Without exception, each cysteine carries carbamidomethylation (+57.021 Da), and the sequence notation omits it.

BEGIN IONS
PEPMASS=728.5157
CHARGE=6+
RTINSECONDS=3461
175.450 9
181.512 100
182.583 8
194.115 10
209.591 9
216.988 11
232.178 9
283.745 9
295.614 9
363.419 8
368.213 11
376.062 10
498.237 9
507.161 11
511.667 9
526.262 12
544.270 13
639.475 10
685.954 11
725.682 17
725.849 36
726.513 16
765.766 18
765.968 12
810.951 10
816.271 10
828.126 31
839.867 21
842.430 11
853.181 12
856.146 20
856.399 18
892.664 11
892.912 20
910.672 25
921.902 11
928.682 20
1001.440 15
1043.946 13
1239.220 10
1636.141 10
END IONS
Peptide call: QSVTQLAAFIEDFHLHSIEISSAYGMSDWHDDLKTAM(ox)R, probability 45% / QSVTQLAAFIEDFHLHSIEISSAYGM(ox)SDWHDDLKTAMR, probability 10%
Positional isomers that this scan does not fully resolve.
Neutral mass: 4365.051 Da
Peak identities for the first candidate: 725.849 precursor-NH3^6 13C | 839.867 y14++ | 725.682 precursor-NH3^6 | 544.270 b5 | 1043.946 y18++ | 526.262 b5-H2O | 368.213 y6++ | 842.430 b23+++

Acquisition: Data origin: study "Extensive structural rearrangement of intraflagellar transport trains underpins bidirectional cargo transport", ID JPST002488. The sample under study is from Chlamydomonas reinhardtii. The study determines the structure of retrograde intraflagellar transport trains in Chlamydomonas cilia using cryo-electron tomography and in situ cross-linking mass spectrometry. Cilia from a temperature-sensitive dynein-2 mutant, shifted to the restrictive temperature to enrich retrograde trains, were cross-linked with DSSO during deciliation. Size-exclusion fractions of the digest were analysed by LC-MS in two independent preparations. Experimental condition: strain: CC-4422 (dhc1b-3, mt+); genotype: dhc1b-3 temperature-sensitive dynein-2 heavy chain mutant; material: cilia; treatment: 34 °C for 10 hours, in situ DSSO cross-linking; medium: Tris-acetate-phosphate (TAP); extract: DSSO cross-linked peptides, size exclusion chromatography fraction; fraction: SEC A3. Enzyme: trypsin. The data come from Orbitrap Eclipse.